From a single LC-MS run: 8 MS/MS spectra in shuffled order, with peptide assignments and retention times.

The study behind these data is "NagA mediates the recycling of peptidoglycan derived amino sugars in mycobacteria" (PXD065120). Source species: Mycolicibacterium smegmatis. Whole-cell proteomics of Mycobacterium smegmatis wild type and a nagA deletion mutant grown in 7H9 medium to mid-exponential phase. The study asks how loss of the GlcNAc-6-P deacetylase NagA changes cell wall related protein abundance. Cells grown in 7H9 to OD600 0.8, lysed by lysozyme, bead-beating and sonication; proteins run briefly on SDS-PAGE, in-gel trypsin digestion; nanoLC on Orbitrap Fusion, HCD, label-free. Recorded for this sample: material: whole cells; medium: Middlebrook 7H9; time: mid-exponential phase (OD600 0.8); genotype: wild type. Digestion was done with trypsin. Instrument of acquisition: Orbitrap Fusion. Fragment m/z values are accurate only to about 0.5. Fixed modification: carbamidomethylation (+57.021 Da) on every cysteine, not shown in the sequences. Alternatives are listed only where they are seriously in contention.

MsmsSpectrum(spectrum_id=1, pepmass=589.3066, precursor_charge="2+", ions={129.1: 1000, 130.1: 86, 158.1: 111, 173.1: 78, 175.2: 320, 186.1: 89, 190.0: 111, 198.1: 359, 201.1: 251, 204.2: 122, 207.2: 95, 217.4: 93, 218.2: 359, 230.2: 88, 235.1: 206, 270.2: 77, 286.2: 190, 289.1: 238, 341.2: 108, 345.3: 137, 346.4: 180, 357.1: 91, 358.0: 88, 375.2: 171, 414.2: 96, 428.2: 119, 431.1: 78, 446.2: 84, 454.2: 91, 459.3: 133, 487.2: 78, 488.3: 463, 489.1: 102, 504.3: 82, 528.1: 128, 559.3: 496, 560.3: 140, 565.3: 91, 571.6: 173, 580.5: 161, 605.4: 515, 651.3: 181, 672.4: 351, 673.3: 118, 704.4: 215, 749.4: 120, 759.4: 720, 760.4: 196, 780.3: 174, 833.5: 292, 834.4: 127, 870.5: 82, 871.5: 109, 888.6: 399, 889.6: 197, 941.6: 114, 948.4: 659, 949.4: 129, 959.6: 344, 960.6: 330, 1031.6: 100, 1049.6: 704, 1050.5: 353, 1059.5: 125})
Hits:
1. KTDEVTESLR | 99%
Assignments: 175.2 y1, 375.2 y3, 504.3 y4, 605.4 y5, 704.4 y6, 833.5 y7, 948.4 y8, 1049.6 y9, 230.2 b2, 345.3 b3, 158.1 y1-NH3, 270.2 y2-H2O, 487.2 y4-NH3, 1031.6 y9-H2O, 446.2 a4, 580.5 parent-H2O++, 834.4 y7 isotope, 949.4 y8 isotope, 1050.5 y9 isotope
Eluted at 23.2 min

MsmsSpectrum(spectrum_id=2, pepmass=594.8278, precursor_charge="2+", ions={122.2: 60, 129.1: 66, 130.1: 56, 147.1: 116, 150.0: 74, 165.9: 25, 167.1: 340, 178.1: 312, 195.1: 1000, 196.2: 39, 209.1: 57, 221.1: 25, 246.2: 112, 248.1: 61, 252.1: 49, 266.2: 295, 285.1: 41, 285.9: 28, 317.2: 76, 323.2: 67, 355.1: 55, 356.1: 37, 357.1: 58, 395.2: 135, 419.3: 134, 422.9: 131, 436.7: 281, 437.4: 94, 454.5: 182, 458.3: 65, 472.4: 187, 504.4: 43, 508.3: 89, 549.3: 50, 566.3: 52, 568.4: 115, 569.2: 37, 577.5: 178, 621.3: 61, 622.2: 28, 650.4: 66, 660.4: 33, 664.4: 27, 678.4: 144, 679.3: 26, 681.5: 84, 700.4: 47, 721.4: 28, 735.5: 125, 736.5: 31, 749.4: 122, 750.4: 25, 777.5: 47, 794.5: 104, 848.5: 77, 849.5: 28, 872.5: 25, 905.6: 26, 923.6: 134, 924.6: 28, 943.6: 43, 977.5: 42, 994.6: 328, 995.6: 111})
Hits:
1. GHAELINHAVK | 99%
Assignments: 147.1 y1, 246.2 y2, 317.2 y3, 568.4 y5, 681.5 y6, 794.5 y7, 923.6 y8, 994.6 y9, 195.1 b2, 266.2 b3, 395.2 b4, 508.3 b5, 621.3 b6, 735.5 b7, 872.5 b8, 943.6 b9, 472.4 b9++, 129.1 y1-H2O, 664.4 y6-NH3, 777.5 y7-NH3, 905.6 y8-H2O, 977.5 y9-NH3, 248.1 b3-H2O, 167.1 a2, 569.2 y5 isotope, 622.2 b6 isotope, 736.5 b7 isotope, 924.6 y8 isotope, 995.6 y9 isotope
Eluted at 21.8 min

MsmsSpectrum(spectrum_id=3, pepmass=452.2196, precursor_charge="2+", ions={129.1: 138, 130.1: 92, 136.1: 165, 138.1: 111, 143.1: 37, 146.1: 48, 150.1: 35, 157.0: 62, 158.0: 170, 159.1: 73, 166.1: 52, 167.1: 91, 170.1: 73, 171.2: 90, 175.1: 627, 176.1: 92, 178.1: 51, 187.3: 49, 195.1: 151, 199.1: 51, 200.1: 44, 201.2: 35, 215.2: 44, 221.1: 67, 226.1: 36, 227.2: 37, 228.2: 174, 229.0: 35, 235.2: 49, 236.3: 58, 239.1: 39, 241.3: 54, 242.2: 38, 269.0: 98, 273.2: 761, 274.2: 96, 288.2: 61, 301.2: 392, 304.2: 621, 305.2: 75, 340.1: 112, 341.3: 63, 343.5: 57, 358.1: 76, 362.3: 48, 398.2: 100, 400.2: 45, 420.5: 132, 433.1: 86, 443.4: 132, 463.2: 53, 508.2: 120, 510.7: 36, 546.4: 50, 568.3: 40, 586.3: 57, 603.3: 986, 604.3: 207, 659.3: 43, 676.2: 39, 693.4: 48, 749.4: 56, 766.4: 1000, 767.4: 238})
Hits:
1. HYGIEER | 99%
Assignments: 175.1 y1, 304.2 y2, 546.4 y4, 603.3 y5, 766.4 y6, 301.2 b2, 749.4 y6-NH3, 273.2 a2, 443.4 parent-H2O++, 136.1 Imm-Y, 604.3 y5 isotope, 767.4 y6 isotope
Eluted at 21.7 min

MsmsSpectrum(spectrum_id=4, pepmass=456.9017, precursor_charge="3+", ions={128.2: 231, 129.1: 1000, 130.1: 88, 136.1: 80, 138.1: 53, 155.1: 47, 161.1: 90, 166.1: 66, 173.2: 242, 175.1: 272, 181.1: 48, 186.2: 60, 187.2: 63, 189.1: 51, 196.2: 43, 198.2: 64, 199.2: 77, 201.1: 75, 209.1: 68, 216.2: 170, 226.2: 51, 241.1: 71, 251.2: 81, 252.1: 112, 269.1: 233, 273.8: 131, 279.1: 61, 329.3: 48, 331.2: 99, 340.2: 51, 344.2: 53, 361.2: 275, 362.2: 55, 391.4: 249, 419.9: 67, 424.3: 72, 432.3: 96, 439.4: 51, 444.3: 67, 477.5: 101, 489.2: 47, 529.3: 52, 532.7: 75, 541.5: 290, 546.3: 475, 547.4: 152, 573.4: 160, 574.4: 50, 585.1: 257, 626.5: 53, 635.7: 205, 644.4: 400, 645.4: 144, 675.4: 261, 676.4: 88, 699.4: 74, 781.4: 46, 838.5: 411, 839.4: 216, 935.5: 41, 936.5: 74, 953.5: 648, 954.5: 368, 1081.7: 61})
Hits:
1. VTSKDYEGKWR | 99%
Assignments: 175.1 y1, 361.2 y2, 181.1 y2++, 489.2 y3, 546.3 y4, 273.8 y4++, 675.4 y5, 838.5 y6, 419.9 y6++, 953.5 y7, 477.5 y7++, 1081.7 y8, 541.5 y8++, 585.1 y9++, 635.7 y10++, 201.1 b2, 344.2 y2-NH3, 529.3 y4-NH3, 329.3 y5-H2O++, 935.5 y7-H2O, 936.5 y7-NH3, 173.2 a2, 136.1 Imm-Y, 362.2 y2 isotope, 547.4 y4 isotope, 839.4 y6 isotope, 954.5 y7 isotope
Eluted at 23.0 min

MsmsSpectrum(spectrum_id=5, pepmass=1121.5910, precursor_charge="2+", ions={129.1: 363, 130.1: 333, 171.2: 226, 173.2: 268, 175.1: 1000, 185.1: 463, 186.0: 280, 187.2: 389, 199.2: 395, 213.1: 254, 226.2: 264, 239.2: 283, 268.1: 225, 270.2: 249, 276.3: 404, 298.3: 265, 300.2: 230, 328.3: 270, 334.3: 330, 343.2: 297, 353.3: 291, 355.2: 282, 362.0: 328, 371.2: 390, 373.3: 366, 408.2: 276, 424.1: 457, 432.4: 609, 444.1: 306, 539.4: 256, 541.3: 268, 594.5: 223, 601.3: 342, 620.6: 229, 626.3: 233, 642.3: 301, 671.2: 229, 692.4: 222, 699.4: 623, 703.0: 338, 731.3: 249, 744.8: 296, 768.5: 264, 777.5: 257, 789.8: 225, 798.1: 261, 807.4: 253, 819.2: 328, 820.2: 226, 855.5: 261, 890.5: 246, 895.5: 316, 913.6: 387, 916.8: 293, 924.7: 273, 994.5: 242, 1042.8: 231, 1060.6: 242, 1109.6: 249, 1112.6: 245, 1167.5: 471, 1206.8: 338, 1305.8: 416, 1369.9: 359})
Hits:
1. VVATATSGADPVIM[Oxidation]LTGPTPATR | 99%
Assignments: 175.1 y1, 276.3 y2, 444.1 y4, 642.3 y6, 699.4 y7, 913.6 y9, 1060.6 y10, 1369.9 y13, 199.2 b2, 270.2 b3, 371.2 b4, 798.1 y16-H2O++, 353.3 b4-H2O, 855.5 b10-H2O, 171.2 a2, 343.2 a4, 1112.6 parent-H2O++
Eluted at 72.8 min

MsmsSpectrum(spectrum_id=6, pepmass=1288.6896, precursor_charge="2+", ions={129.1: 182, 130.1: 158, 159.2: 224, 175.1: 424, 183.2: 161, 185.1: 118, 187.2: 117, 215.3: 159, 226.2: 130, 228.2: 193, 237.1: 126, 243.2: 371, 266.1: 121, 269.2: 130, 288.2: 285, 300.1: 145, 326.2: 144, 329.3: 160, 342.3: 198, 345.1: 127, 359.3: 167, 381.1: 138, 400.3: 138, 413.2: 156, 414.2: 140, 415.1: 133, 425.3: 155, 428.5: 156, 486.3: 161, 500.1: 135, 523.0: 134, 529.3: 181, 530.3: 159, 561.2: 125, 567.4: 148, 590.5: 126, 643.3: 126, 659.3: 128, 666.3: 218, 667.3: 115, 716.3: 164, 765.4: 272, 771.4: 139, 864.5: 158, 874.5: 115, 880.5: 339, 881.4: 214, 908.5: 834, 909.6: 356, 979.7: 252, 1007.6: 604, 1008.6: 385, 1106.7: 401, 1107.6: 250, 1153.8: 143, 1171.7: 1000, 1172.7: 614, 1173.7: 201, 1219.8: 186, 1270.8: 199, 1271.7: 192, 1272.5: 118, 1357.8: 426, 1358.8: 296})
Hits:
1. LEVADDQHVVLSVPLSGTWIEIR | 99%
Assignments: 175.1 y1, 288.2 y2, 874.5 y7, 1171.7 y10, 1270.8 y11, 1357.8 y12, 243.2 b2, 342.3 b3, 413.2 b4, 643.3 b6, 771.4 b7, 908.5 b8, 1007.6 b9, 1106.7 b10, 1219.8 b11, 400.3 y3-NH3, 215.3 a2, 880.5 a8 or b17++, 159.2 Imm-W, 909.6 b8 isotope, 1008.6 b9 isotope, 1107.6 b10 isotope, 1172.7 y10 isotope, 1271.7 y11 isotope, 1358.8 y12 isotope
Eluted at 103.2 min

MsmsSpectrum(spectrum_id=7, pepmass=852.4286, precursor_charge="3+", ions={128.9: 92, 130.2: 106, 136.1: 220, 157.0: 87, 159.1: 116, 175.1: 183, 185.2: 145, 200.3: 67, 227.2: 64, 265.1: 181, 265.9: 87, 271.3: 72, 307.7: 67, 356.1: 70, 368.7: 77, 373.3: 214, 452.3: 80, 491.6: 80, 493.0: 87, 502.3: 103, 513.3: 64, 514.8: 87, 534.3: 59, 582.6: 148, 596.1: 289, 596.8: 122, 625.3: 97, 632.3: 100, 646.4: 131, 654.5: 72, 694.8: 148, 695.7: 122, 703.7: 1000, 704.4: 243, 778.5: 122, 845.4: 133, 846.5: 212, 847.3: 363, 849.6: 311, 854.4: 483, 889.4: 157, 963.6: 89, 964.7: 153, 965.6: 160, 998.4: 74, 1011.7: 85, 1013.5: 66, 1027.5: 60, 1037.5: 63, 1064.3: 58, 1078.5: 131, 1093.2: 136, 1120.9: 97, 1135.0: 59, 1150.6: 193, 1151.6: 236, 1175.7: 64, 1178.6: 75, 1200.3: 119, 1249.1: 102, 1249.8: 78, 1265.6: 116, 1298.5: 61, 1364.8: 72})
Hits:
1. RTDRLPMSAYVDWDAFETLLR | 99%
Assignments: 175.1 y1, 502.3 y4, 778.5 y6, 849.6 y7, 964.7 y8, 1150.6 y9, 1265.6 y10, 1364.8 y11, 1200.3 y20++, 373.3 b3, 514.8 b9++, 703.7 b12++, 889.4 b15++, 1027.5 b17++, 1078.5 b18++, 271.3 y2-NH3, 356.1 b3-NH3, 1011.7 b9-NH3, 846.5 parent-H2O+++, 136.1 Imm-Y, 159.1 Imm-W
Eluted at 103.8 min

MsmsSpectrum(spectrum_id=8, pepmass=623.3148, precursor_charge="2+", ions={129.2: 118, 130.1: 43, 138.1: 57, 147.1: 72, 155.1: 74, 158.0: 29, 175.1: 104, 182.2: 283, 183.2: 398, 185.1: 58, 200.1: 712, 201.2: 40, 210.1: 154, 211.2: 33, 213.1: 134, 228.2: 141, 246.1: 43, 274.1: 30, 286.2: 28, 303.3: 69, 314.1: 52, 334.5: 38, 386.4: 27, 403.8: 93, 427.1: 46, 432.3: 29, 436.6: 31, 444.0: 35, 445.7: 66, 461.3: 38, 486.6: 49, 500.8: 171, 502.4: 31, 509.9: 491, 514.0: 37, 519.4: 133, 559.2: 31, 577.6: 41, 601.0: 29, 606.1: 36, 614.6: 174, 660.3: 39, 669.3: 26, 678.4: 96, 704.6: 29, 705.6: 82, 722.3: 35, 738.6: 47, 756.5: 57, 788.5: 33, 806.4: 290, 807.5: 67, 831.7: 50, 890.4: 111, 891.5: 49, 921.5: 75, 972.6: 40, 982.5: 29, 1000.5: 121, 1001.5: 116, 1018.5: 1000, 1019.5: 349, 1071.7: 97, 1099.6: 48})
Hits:
1. QVPDTWSERK | 99%
Assignments: 147.1 y1, 303.3 y2, 432.3 y3, 519.4 y4, 806.4 y6, 403.8 y6++, 921.5 y7, 461.3 y7++, 1018.5 y8, 509.9 y8++, 228.2 b2, 129.2 y1-H2O, 286.2 y2-NH3, 788.5 y6-H2O, 1000.5 y8-H2O, 500.8 y8-H2O++, 210.1 b2-H2O, 200.1 a2, 614.6 parent-H2O++, 807.5 y6 isotope, 1019.5 y8 isotope
Eluted at 25.5 min